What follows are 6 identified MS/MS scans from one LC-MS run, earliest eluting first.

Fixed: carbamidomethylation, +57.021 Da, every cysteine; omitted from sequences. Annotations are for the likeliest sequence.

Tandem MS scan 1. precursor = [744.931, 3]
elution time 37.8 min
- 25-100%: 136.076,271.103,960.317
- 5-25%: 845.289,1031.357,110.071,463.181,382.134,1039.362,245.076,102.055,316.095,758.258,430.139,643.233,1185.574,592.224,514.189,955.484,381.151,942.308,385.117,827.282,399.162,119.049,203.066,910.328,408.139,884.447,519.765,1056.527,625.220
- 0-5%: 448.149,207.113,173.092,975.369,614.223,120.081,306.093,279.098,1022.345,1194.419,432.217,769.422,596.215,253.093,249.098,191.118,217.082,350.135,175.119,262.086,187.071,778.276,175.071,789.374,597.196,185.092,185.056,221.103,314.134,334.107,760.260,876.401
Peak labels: imm Y (136.08), y2 (271.10), y8 (960.32), y7 (845.29), y9 (1031.36), imm H (110.07), int PSYD (463.18), y3-NH3 (382.13), b9 (1039.36), int DE (245.08), a1 (102.06), b3-H2O (316.10), y6 (758.26), b4-H2O (430.14), y5 (643.23), int PSYDE (592.22), y4 (514.19), y3-H2O (381.15), y8-H2O (942.31), y7-H2O (827.28), y3 (399.16), int DS (203.07), b8 (910.33), int YDE (408.14), y5-H2O (625.22), b4 (448.15), b9-CH4SO (975.37), b6-H2O (614.22), int YD (279.10), b9-NH3 (1022.35), y10 (1194.42), y2-H2O (253.09), int DE-CO (217.08), int YAD (350.14), int M[Oxidation]N (262.09), b2 (187.07), b7-NH3 (778.28), int DS-CO (175.07), int PS (185.09), int DS-H2O (185.06), b3 (334.11)
Proposed sequence: EGM[Oxidation]NPSYDEYADSDEDQHD [firm]
Species: Homo sapiens

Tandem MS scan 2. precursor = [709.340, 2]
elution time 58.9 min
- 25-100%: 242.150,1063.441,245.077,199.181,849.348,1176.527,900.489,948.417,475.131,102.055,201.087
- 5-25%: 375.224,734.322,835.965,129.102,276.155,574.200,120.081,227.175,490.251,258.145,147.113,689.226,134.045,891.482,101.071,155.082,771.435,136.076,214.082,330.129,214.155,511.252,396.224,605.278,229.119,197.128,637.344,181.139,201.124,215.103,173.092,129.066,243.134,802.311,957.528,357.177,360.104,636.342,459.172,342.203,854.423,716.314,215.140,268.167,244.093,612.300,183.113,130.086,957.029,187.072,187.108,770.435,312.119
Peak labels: b3 (242.15), y9 (1063.44), int DE (245.08), int IL-CO (199.18), y7 (849.35), y10 (1176.53), y8 (948.42), int DEDD (475.13), imm E (102.06), y3 (375.22), y6 (734.32), y1-H2O (129.10), y2 (276.16), int IL (227.18), y4 (490.25), y2-H2O (258.15), y1 (147.11), a2 (101.07), int DVD (330.13), a3 (214.16), y5 (605.28), int LD (229.12), int LD-CO (201.12), int DV (215.10), b2 (129.07), int DED (360.10), int DVDE (459.17), int ILD (342.20), y6-H2O (716.31), y1-NH3 (130.09), int DV-CO (187.11)
Proposed sequence: GAILDVDEDDVEK [firm]
Species: Homo sapiens

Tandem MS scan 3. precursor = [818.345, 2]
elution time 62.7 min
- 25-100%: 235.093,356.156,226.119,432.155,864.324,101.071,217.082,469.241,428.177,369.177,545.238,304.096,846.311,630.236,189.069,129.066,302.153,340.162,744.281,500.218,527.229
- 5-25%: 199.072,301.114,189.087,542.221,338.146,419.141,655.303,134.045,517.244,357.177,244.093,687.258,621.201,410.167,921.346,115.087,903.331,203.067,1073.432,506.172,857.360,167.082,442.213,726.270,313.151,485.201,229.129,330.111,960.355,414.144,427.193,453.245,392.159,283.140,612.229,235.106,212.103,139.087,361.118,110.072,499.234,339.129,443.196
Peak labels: y2 (235.09), b5 (432.16), y8 (864.32), a2 (101.07), y2-H2O (217.08), int PQSD (428.18), b6 (545.24), int DGM (304.10), y8-H2O (846.31), int PQSDSD (630.24), b2 (129.07), int GMI (302.15), int GGPQ (340.16), b6-H2O (527.23), b4 (301.11), y4-H2O (419.14), y1 (134.05), a6 (517.24), b3 (244.09), y6-H2O (621.20), y9 (921.35), y9-H2O (903.33), y11-H2O (1073.43), int PQS (313.15), y10-H2O (960.36), b5-H2O (414.14), int GPQ (283.14), int GGP (212.10)
Proposed sequence: GADGMILGGPQSDSDTD [firm]
Species: Homo sapiens

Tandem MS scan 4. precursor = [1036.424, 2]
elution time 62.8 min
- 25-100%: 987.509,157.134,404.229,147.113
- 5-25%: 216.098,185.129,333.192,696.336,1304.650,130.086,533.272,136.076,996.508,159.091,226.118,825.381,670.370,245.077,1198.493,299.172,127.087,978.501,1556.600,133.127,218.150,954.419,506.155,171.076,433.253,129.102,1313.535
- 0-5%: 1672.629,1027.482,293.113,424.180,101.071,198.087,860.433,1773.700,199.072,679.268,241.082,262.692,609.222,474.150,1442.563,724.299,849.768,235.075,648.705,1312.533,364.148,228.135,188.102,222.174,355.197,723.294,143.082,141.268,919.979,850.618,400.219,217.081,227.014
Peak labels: a2 (157.13), y3 (404.23), y1 (147.11), int NT (216.10), b2 (185.13), y2 (333.19), y5 (696.34), y1-NH3 (130.09), y4 (533.27), imm Y (136.08), imm W (159.09), y6 (825.38), int DE (245.08), y9 (1198.49), b3 (299.17), y12 (1556.60), y7 (954.42), y1-H2O (129.10), y10 isotope (1313.54), int EY (293.11), int NT-H2O (198.09), int TD-H2O (199.07), int DDEN (474.15), y10 (1312.53), int YEA (364.15), int LN (228.14), int NT-CO (188.10), b4 (400.22), int TD (217.08)
Proposed sequence: ALNTDDENDEEEYEAWK via the M+1 peak [good]
Species: Homo sapiens

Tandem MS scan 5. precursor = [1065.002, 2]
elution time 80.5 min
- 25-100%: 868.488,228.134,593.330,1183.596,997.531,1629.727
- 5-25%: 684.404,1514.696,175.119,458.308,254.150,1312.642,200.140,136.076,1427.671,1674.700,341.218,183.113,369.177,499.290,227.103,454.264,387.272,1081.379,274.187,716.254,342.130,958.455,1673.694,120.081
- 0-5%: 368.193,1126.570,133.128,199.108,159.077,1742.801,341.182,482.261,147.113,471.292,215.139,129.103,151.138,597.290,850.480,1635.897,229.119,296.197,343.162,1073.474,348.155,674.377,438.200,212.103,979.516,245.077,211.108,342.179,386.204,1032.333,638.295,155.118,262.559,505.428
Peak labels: y8 (868.49), int LN (228.13), y11 (1183.60), y9 (997.53), y15 (1629.73), y6 (684.40), y14 (1514.70), y1 (175.12), y4 (458.31), b3-H2O (254.15), y12 (1312.64), int LN-CO (200.14), y13 (1427.67), int LNL (341.22), b4-NH3 (369.18), b5 (499.29), int EP (227.10), y3 (387.27), y2 (274.19), b4-H2O (368.19), y10 (1126.57), int EP-CO (199.11), b2 (159.08), y16 (1742.80), b5-NH3 (482.26), a5 (471.29), int TL (215.14), b6-NH3 (597.29), y8-H2O (850.48), int LD (229.12), int NLD (343.16), y9-H2O (979.52), int DE (245.08), b4 (386.20)
Proposed sequence: GTLNLDSDEGEEPSPEALVR via the M+1 peak [good]
Species: Homo sapiens

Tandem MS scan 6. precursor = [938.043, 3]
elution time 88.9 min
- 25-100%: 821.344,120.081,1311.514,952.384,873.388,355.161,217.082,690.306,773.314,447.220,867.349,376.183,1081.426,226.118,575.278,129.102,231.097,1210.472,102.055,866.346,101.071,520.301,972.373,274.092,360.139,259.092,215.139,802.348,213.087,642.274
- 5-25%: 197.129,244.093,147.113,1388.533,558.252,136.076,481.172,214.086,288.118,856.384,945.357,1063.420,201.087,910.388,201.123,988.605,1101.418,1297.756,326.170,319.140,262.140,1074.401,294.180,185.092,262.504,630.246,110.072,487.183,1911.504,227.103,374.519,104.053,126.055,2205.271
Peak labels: y7 (821.34), y11 (1311.51), y8 (952.38), int PQE (355.16), b2 (217.08), y6 (690.31), b7 (773.31), y4 (447.22), y3 (376.18), y9 (1081.43), int PQ (226.12), y5 (575.28), y1-H2O (129.10), int TE (231.10), y10 (1210.47), imm E (102.06), imm Q (101.07), int TEE (360.14), int EE (259.09), int IT (215.14), int TE-H2O (213.09), b6 (642.27), int IT-H2O (197.13), int EN (244.09), y1 (147.11), b13 (1388.53), y5-NH3 (558.25), b3 (288.12), b9 (945.36), y9-H2O (1063.42), int AE (201.09), y2 (262.14), b10 (1074.40), imm M (104.05)
Proposed sequence: TDAPQEMGDENAEITEEMMDQANDK [firm]
Species: Homo sapiens

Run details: This sample is of Homo sapiens origin. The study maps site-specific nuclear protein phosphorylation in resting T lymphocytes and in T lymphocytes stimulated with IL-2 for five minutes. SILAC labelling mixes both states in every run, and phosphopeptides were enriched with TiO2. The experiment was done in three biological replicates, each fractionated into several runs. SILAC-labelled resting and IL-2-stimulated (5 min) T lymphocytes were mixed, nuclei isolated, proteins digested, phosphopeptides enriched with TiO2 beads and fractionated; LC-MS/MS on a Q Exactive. Sample details: material: T lymphocyte nuclei; extract: TiO2 phosphopeptide enrichment; silac mix: resting vs IL-2 stimulated 5 min. Fragmentation by HCD.